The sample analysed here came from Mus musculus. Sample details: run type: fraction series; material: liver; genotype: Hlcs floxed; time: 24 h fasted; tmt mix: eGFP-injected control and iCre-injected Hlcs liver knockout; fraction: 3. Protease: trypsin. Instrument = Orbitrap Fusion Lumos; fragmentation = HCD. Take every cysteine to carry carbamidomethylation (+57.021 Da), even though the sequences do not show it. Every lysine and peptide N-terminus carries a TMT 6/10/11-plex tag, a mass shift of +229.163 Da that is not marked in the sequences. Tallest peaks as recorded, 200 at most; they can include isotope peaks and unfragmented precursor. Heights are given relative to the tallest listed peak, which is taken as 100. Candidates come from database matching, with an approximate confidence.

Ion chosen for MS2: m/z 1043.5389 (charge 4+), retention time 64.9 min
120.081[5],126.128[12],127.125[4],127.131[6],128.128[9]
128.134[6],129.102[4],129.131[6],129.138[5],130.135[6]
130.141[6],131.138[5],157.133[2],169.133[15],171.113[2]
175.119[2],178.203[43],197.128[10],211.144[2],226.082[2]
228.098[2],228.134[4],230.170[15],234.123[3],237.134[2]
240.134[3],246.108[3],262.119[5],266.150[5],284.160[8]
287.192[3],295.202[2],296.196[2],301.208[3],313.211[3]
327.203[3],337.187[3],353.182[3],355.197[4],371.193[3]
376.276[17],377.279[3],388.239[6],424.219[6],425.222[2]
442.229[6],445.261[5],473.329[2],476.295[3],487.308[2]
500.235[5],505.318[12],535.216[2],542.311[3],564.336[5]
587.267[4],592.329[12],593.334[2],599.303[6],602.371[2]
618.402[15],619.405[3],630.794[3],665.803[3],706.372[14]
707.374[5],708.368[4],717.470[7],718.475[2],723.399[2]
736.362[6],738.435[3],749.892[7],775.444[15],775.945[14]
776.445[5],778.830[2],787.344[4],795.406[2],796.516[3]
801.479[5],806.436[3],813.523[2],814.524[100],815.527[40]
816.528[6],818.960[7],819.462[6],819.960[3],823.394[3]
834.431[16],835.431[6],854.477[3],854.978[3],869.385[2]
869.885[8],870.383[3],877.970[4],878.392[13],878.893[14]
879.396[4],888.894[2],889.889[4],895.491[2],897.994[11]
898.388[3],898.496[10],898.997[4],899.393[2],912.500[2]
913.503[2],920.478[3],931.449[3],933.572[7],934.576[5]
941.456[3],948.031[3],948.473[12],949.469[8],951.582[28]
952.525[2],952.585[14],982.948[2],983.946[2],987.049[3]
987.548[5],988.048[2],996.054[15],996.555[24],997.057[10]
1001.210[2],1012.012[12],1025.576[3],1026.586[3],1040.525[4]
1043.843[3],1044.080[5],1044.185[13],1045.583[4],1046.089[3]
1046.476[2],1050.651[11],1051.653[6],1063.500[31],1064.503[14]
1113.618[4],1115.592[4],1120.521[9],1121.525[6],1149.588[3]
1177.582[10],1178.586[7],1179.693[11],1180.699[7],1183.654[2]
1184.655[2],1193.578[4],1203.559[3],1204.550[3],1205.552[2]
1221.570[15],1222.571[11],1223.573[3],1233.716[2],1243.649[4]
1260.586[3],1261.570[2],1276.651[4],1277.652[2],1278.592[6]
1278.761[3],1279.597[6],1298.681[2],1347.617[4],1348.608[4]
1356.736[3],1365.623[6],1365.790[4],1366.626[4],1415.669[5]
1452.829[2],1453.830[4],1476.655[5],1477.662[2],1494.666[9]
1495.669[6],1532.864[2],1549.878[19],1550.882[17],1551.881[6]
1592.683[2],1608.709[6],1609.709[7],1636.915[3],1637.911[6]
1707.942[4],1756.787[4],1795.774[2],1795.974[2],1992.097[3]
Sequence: GTGFNQNN(deam)GTGSENFGLGVVPVSASPSSVEVHPVLEK - 99%
Modifications: deamidation on N8; Elemental formula: C177[13C]8H290N46[15N]2O61; Monoisotopic mass: 4170.1275 Da; Mass error: -0.2 ppm; Intensity explained: 75%; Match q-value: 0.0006; Protein: YTH domain-containing family protein 3 (Ythdf3, Q8BYK6); Residues: 361-397; Neutral mass: 4170.126 Da; Stretches of unproven order: F15-V19, P21-V22
Fragment ions: 814.524 is y5, 815.527 is y5+i, 1063.500 is b8, 951.582 is y6, 996.555 is y17^2+i, 1549.878 is y12, 1550.882 is y12+i, 376.276 is y1, 834.431 is b6, 1221.570 is b10, 230.170 is cleaved tag, 775.444 is y12^2, 169.133 is internal VP-CO, 618.402 is y3, 996.054 is y17^2, 952.585 is y6+i, 706.372 is b5, 1064.503 is b8+i, 775.945 is y12^2+i, 505.318 is y2, 948.473 is b7, 592.329 is b4, 126.128 is tag reporter, 1222.571 is b10+i, 1050.651 is y7, 1179.693 is y8, 897.994 is y15^2, 898.496 is y15^2+i, 197.128 is internal VP, 997.057 is y17^2+2i, 1120.521 is b9, 1494.666 is b13, 128.128 is tag reporter, 284.160 is internal PVS, 949.469 is b7+i, 933.572 is y6-H2O, 818.960 is y13^2, 1180.699 is y8+i, 1609.709 is b14+i, 717.470 is y4, 1279.597 is b11+i, 130.141 is tag reporter, 1495.669 is b13+i, 816.528 is y5+2i, 127.131 is tag reporter, 130.135 is tag reporter, 835.431 is b6+i, 1365.623 is b12, 129.131 is tag reporter, 1608.709 is b14, 1278.592 is b11, 128.134 is tag reporter, 388.239 is b2, 442.229 is internal PVSAS, 1051.653 is y7+i, 1637.911 is y13+i, 819.462 is y13^2+i, 1551.881 is y12+2i, 1121.525 is b9+i, 599.303 is internal PSSVEV, 131.138 is tag reporter, 934.576 is y6-H2O+i, 500.235 is internal PSSVE, 707.374 is b5+i, 987.548 is y17-NH3^2, 262.119 is internal FN, 266.150 is internal PVS-H2O, 129.138 is tag reporter, 776.445 is y12^2+2i, 564.336 is a4, 445.261 is b3, 1476.655 is b13-H2O, 120.081 is imm(F), 898.997 is y15^2+2i, 1193.578 is a10, 1366.626 is b12+i, 355.197 is internal PVSA, 127.125 is tag reporter, 1365.790 is y10, 228.134 is internal GLG, 1045.583 is y18^2, 1347.617 is b12-H2O, 1348.608 is b12-H2O+i, 1707.942 is y14, 1223.573 is b10+2i, 1204.550 is b10-NH3, 1636.915 is y13, 806.436 is a6, 1278.761 is y9, 327.203 is internal GLGV, 371.193 is internal PSSV, 854.477 is y14^2, 1046.089 is y18^2+i, 377.279 is y1+i, 854.978 is y14^2+i, 246.108 is internal TGS, 1260.586 is b11-H2O, 287.192 is b1, 931.449 is b7-NH3, 1203.559 is b10-H2O, 920.478 is a7, 796.516 is y5-H2O, 234.123 is internal FN-CO, 987.049 is y17-H2O^2, 819.960 is y13^2+2i, 619.405 is y3+i, 476.295 is y6^2, 1261.570 is b11-NH3, 1046.476 is b8-NH3, 228.098 is internal TGS-H2O, 1205.552 is b10-NH3+i, 296.196 is internal VVP, 593.334 is b4+i, 237.134 is internal VH, 1477.662 is b13-H2O+i, 988.048 is y17-NH3^2+i, 487.308 is y2-H2O, 1532.864 is y12-NH3, 171.113 is internal GL, 1452.829 is y11, 1795.774 is b16-NH3, 718.475 is y4+i